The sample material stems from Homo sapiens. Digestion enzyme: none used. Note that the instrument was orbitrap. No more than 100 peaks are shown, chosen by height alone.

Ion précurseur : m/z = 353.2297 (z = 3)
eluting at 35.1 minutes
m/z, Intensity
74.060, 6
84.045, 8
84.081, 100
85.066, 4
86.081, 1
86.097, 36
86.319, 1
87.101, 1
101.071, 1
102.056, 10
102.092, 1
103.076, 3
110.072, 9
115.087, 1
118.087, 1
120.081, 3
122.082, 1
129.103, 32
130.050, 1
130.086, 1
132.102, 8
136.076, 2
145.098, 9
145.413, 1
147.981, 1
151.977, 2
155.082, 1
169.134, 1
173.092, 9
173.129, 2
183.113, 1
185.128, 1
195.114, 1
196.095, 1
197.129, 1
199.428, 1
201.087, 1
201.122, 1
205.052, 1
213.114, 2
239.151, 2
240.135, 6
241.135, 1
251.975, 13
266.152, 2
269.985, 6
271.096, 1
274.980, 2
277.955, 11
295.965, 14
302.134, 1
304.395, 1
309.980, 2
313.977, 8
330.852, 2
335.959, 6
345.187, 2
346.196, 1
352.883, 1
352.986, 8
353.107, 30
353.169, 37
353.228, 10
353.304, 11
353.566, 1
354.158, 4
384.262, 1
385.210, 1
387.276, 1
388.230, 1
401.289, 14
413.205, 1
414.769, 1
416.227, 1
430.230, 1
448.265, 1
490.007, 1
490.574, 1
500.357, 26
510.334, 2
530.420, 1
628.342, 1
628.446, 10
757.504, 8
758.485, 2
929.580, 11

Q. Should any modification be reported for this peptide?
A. No modifications to list.

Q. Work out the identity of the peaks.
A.
y1+ +I: 132.10
y3+ +RI: 401.29
y4+ +V: 500.36
y5+ +K: 628.45
y6+ +E: 757.50
y7++ +A: 414.77
y8+ +T: 929.58
b4+: 430.23
y3-NH3+: 384.26
b4-NH3+: 413.21
p+++: 353.23
int TAE: 302.13
immonium T: 74.06
immonium E-H2O: 84.05
immonium K-NH3: 84.08
immonium L/I: 86.10
immonium E: 102.06
immonium L/I iso1: 87.10
p+++ iso1: 353.57

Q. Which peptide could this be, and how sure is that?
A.
- KTAEKVRII (0.99)

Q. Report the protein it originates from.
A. Coiled-coil domain-containing protein 14 (CCDC14, Q49A88), residues 426 to 434.

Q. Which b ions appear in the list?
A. b4.

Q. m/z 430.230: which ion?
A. mz=430.230; ion=b4+; description=the first 4 residues (KTAE), charge 1+